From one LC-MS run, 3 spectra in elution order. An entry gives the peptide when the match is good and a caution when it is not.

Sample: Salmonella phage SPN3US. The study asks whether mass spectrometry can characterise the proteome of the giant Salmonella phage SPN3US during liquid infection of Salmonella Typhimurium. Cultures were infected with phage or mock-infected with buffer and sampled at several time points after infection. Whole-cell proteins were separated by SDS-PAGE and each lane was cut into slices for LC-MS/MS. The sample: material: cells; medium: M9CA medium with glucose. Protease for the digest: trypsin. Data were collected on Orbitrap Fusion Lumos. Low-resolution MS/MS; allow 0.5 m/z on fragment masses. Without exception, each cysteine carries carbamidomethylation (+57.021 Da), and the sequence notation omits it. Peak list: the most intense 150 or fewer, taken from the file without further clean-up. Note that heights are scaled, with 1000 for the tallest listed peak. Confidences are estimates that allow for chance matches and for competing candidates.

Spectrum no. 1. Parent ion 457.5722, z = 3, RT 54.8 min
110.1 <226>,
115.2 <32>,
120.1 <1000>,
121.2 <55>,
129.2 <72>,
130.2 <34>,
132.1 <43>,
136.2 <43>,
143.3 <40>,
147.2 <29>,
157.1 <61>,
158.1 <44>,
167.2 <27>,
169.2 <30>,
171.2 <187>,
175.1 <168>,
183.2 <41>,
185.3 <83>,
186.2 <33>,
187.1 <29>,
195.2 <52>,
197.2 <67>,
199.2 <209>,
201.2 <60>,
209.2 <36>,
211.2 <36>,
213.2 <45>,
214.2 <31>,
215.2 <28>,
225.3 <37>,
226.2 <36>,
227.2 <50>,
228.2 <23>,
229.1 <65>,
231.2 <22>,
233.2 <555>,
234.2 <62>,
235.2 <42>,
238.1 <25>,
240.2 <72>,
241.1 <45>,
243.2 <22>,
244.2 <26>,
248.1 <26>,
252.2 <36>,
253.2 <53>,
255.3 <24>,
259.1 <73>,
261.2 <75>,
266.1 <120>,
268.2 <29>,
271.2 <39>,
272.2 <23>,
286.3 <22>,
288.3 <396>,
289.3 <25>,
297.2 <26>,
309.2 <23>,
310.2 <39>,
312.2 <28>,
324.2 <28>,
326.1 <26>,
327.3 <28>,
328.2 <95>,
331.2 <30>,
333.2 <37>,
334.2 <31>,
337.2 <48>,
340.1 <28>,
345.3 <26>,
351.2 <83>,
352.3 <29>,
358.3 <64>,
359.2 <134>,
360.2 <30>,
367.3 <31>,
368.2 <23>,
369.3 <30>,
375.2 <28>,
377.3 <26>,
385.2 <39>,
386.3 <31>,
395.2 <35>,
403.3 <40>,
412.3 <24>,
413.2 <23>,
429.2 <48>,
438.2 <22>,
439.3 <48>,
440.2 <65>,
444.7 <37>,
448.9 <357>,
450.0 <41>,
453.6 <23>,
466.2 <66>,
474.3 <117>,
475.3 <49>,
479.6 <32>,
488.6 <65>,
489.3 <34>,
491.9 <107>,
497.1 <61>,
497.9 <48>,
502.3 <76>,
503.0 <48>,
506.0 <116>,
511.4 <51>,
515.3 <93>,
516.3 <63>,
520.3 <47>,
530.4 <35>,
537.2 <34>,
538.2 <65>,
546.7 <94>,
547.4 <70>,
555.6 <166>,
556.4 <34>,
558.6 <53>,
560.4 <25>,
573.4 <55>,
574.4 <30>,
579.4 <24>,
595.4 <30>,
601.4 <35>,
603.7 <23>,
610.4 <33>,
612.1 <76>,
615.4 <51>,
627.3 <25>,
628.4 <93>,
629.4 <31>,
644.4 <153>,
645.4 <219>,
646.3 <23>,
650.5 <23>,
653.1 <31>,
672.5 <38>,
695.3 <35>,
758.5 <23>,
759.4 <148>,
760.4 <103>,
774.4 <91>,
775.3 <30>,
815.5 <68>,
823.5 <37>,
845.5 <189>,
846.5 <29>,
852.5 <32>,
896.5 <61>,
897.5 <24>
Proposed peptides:
* FIVN(deam)HDAVDALR | 98%
Matched intensity: 35%
Bonds covered: 9 of 11
Matched peaks: 110.1 -> imm H | 120.1 -> imm F | 175.1 -> y1 | 233.2 -> a2 | 261.2 -> b2 | 288.3 -> y2 | 359.2 -> y3 | 448.9 -> y8 2+ | 474.3 -> y4 | 555.6 -> y10 2+ | 573.4 -> y5 | 644.4 -> y6 | 759.4 -> y7 | 896.5 -> y8

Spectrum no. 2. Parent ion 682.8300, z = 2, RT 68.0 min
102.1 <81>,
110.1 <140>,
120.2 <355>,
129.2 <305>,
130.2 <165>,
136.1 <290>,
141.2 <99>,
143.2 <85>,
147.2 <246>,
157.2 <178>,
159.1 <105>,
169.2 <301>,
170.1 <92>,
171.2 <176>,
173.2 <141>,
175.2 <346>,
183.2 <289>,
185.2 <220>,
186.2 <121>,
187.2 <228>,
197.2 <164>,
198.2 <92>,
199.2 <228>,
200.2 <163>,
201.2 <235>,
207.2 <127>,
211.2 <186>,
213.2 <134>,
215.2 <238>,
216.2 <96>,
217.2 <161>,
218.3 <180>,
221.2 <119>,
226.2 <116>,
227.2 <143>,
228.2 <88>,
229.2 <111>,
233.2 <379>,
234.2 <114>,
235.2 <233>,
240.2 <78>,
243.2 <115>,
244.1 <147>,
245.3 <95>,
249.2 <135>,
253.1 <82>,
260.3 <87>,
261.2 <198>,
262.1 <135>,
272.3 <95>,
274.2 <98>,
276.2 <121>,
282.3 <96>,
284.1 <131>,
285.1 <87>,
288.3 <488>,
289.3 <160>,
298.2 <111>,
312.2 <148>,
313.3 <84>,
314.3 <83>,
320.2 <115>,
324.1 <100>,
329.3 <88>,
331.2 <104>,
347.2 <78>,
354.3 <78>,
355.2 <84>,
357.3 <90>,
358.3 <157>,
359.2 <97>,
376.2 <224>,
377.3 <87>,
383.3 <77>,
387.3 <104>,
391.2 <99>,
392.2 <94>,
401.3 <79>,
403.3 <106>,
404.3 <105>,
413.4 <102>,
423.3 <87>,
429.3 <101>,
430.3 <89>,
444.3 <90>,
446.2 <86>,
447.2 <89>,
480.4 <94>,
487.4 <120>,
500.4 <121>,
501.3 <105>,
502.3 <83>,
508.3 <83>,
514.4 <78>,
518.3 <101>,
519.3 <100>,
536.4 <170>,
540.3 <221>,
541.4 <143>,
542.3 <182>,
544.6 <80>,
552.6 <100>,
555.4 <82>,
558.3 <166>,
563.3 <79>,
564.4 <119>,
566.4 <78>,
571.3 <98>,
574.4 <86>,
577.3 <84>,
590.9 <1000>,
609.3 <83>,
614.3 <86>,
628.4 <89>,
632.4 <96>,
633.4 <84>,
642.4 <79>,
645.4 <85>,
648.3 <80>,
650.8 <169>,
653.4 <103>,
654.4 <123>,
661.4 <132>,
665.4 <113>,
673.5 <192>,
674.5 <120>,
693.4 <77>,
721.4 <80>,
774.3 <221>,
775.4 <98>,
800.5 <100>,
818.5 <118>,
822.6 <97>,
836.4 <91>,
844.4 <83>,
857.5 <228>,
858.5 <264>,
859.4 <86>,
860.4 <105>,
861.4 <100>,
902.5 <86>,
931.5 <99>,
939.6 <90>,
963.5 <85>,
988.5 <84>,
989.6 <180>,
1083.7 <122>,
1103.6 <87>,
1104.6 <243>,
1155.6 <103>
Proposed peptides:
* M(ox)LDMGFIHDIR picked at isotope +1 | 99%
Matched intensity: 18%
Bonds covered: 9 of 10
Matched peaks: 110.1 -> imm H | 120.2 -> imm F | 157.2 -> y1-H2O | 175.2 -> y1 | 233.2 -> a2 | 243.2 -> b2-H2O | 261.2 -> b2 | 288.3 -> y2 | 358.3 -> b3-H2O | 376.2 -> b3 | 403.3 -> y3 | 540.3 -> y4 | 653.4 -> y5 | 673.5 -> precursor-H2O 2+ | 693.4 -> b6-H2O | 800.5 -> y6 | 857.5 -> y7 | 988.5 -> y8 | 1103.6 -> y9

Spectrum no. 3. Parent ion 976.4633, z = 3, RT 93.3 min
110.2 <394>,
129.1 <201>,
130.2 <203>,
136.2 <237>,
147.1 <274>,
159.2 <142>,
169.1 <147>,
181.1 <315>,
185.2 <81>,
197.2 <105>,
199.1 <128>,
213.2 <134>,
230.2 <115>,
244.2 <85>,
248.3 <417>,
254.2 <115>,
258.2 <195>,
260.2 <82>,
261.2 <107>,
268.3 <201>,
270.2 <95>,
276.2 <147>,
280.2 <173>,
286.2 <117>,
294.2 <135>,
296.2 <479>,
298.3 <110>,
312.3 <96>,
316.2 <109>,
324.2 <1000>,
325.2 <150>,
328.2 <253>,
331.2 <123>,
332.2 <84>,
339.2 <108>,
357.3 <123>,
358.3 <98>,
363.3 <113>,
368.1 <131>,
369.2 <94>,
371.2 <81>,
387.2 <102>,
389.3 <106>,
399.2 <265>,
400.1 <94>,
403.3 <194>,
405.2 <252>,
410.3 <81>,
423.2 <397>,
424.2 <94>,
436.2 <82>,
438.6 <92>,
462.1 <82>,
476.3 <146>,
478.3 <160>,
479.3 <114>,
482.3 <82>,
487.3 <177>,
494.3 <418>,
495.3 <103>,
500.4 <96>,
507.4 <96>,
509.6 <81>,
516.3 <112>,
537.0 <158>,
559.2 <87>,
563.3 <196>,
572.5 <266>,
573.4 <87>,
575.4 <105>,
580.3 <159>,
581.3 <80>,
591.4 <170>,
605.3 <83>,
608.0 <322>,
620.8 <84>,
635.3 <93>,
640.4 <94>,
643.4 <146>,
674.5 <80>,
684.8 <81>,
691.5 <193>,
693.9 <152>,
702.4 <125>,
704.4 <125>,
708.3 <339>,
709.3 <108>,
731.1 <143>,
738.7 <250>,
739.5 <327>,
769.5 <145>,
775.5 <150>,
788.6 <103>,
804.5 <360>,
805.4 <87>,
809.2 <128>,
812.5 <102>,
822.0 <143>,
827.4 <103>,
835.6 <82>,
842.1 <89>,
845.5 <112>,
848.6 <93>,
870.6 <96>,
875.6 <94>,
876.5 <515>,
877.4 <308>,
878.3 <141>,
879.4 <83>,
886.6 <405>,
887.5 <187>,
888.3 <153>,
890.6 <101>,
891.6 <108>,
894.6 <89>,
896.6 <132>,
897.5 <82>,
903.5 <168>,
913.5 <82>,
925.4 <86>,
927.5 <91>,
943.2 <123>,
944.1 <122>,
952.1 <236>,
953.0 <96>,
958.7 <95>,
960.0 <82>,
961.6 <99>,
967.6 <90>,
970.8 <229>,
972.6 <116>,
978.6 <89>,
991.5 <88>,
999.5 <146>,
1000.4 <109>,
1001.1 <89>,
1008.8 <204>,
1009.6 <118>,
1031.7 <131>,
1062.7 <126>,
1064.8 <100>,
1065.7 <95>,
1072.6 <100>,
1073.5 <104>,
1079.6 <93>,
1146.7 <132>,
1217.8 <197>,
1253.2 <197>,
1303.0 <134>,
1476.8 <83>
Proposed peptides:
* HWVAPW(diox)YSESDYEVDKVIQSLDTK | 75%
* other | 25%
Matched peaks: 110.2 -> imm H | 129.1 -> y1-H2O | 136.2 -> imm Y | 147.1 -> y1 | 159.2 -> imm W | 248.3 -> y2 | 296.2 -> a2 | 324.2 -> b2 | 363.3 -> y3 | 405.2 -> b3-H2O or b6 2+ | 423.2 -> b3 | 424.2 -> b3 iso1 | 476.3 -> y4 | 494.3 -> b4 | 495.3 -> b4 iso1 | 563.3 -> y5 | 591.4 -> b5 | 769.5 -> y13 2+ | 804.5 -> y7 | 805.4 -> y7 iso1 | 842.1 -> b13 2+ | 870.6 -> y15 2+ | 891.6 -> b14 2+ | 903.5 -> y8 | 978.6 -> y17 2+ | 1031.7 -> y9 | 1062.7 -> b17 2+ | 1146.7 -> y10 | 1217.8 -> y20 2+ or b20-H2O 2+ | 1253.2 -> y21 2+